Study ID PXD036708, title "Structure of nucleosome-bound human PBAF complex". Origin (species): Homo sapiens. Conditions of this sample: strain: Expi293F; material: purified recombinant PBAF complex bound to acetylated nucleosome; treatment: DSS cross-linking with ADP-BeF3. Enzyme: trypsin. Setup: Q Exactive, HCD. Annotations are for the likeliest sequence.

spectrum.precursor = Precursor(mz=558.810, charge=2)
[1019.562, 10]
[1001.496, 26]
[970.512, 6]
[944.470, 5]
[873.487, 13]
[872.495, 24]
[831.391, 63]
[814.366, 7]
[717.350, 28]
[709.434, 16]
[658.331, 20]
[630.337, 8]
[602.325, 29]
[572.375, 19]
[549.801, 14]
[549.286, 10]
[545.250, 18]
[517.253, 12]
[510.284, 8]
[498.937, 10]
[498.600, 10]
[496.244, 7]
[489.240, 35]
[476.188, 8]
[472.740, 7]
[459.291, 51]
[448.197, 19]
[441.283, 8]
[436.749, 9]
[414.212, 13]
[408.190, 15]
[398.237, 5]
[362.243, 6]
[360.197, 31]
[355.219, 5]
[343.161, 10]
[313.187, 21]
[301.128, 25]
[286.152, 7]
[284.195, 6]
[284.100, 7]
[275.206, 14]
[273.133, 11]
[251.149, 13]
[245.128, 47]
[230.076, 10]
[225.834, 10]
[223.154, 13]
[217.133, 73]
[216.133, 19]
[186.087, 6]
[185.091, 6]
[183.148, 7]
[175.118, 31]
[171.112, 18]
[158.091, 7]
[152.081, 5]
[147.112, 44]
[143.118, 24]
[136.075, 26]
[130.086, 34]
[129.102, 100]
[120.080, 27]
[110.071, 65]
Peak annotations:
110.071  immonium H
120.080  immonium F
129.102  y1-H2O
130.086  y1-NH3
136.075  immonium Y
147.112  y1
185.091  internal-PS
216.133  internal-SK
217.133  a2
223.154  internal-HL-CO
245.128  b2
251.149  internal-HL
273.133  internal-YH-CO
275.206  y2
301.128  internal-YH
313.187  internal-PSK
355.219  y6++
362.243  y3
408.190  b3
414.212  internal-YHL
436.749  y7++
441.283  y4-H2O
448.197  internal-FYH
459.291  y4
510.284  y8++
517.253  a4
545.250  b4
549.801  precursor-H2O++
572.375  y5
630.337  a5
658.331  b5
709.434  y6
872.495  y7
970.512  b8
1019.562  y8
Possible sequences: {"PFYHLPSKK": 0.99}
Modifications: none; Formula: C55H81N13O12; Calculated monoisotopic mass: 1115.6128 Da; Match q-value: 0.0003; Measured neutral mass: 1115.605 Da; Residues the ladder does not order: none